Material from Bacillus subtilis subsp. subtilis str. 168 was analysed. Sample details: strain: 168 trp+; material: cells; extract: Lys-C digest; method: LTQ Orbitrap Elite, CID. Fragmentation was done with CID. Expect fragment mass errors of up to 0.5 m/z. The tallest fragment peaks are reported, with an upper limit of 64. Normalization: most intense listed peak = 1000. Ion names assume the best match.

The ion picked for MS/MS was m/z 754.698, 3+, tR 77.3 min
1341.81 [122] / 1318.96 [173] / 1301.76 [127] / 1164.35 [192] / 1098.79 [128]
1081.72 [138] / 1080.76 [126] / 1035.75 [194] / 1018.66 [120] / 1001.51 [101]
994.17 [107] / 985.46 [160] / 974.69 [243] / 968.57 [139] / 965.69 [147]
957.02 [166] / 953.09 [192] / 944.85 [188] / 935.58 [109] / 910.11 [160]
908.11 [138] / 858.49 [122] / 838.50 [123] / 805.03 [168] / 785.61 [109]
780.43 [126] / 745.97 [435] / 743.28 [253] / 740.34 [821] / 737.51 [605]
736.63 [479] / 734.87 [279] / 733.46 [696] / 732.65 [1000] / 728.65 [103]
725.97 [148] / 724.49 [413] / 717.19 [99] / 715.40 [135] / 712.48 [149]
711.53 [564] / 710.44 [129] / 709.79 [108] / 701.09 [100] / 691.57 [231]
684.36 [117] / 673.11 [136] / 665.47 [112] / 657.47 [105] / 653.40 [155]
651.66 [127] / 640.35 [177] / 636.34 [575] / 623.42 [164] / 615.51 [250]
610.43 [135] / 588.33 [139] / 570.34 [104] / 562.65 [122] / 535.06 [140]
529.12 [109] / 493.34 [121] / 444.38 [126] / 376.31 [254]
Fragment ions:
376.31,y3 +TQK
636.34,y5 +PY
745.97,y12^2
910.11,y16^2
974.69,y17^2 +E
588.33,b5
985.46,b9
493.34,b9^2
1341.81,b12 +LEN
570.34,b5-18
805.03,b14-18^2
Leading candidate: WQEGSSPNVLENK(+43.01)NPYTQK (confidence 0.90)
Theoretical neutral mass: 2261.0713 Da; Share of listed intensity explained: 18%; Backbone bonds with an ion: 8 of 18; Taxon: Bacillus subtilis